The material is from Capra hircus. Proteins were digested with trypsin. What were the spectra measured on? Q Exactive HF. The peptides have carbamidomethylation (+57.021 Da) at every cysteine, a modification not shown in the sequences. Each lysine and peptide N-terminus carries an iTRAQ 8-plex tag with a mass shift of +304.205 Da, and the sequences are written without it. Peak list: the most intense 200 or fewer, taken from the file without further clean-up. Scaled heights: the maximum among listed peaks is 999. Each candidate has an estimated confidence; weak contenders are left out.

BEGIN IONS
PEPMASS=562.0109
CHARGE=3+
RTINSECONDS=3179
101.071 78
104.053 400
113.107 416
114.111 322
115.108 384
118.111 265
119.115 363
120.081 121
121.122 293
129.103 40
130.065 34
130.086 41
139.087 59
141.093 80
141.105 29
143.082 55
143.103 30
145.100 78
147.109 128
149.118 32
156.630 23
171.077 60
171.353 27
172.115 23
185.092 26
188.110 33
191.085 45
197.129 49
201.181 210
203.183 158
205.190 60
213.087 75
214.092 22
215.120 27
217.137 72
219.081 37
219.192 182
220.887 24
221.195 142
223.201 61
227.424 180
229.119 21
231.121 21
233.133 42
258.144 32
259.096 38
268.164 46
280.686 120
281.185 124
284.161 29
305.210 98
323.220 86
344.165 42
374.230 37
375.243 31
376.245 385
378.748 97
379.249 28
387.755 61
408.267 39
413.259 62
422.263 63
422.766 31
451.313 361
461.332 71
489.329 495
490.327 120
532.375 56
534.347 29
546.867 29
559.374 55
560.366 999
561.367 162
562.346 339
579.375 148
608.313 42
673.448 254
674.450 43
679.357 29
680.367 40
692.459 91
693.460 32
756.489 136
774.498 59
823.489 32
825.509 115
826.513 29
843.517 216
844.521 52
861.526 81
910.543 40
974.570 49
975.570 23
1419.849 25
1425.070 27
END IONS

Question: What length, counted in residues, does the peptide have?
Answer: The peptide is 10 residues long.

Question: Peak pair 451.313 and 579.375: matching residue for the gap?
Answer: The step is 128.062; glutamine (Q) has residue mass 128.059 and matches it.

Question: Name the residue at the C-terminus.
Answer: K, lysine.

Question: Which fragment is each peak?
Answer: {"101.071": "imm Q", "104.053": "imm M", "113.107": "tag reporter", "114.111": "tag reporter", "115.108": "tag reporter", "118.111": "tag reporter", "119.115": "tag reporter", "121.122": "tag reporter", "305.210": "tag ion", "376.245": "b1", "451.313": "y1", "461.332": "a2", "489.329": "b2", "532.375": "a3", "560.366": "b3", "561.367": "b3+i", "579.375": "y2", "673.448": "b4", "674.450": "b4+i", "692.459": "y3", "693.460": "y3+i", "756.489": "b5-18", "774.498": "b5", "823.489": "y4", "843.517": "b6-18", "844.521": "b6-18+i", "861.526": "b6", "974.570": "b7-18", "975.570": "b7-18+i"}

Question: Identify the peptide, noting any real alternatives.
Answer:
#1 ALALTSMLQK | 0.99

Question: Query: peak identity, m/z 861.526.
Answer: m/z 861.526: b6, the first 6 residues (ALALTS), charge 1+.

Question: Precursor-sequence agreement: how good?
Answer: Since the calculated m/z is 562.0144, the error works out to -6.3 ppm.